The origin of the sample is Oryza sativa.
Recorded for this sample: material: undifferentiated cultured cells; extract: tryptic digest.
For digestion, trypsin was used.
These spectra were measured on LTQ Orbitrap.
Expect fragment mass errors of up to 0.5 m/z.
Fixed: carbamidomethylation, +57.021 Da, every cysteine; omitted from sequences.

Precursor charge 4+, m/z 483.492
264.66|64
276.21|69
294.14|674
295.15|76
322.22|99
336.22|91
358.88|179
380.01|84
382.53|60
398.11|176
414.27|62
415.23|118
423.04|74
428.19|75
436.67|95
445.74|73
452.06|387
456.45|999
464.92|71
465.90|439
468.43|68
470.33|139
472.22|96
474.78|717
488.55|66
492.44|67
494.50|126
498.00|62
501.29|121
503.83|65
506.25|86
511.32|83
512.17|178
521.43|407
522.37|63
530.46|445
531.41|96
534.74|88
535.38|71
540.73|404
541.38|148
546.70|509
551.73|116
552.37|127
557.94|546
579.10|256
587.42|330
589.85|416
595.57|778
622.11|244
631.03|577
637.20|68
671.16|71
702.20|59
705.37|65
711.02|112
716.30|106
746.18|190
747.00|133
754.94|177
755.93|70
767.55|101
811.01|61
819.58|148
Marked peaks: 294.14 is y2, 336.22 is b5(2+), 358.88 is y6(2+), 398.11 is b3, 423.04 is y3, 436.67 is b7(2+), 465.90 is y8(2+), 501.29 is b8(2+), 511.32 is b4, 512.17 is y13(3+), 530.46 is y9(2+), 546.70 is b14(3+), 551.73 is b9(2+), 557.94 is y14(3+), 579.10 is y5, 587.42 is y10(2+), 595.57 is y15(3+) or b15(3+), 631.03 is y11(2+), 671.16 is b5, 705.37 is b12(2+), 711.02 is y12(2+), 716.30 is y6, 754.94 is b13(2+), 767.55 is y13(2+), 819.58 is b14(2+)
Assignment: FLHICSNETIHGVEFK (prob. 0.99)
PTMs: only the fixed ones
Formula: C87H131N23O25S
Calculated mass: 1929.9407 Da
Protein: Phosphoserine aminotransferase (OJ1134F05.4, A3AEA3)
Protein's organism: Oryza sativa
Observed mass: 1929.939 Da
Order not shown by the fragments: F1-L2, F15-K16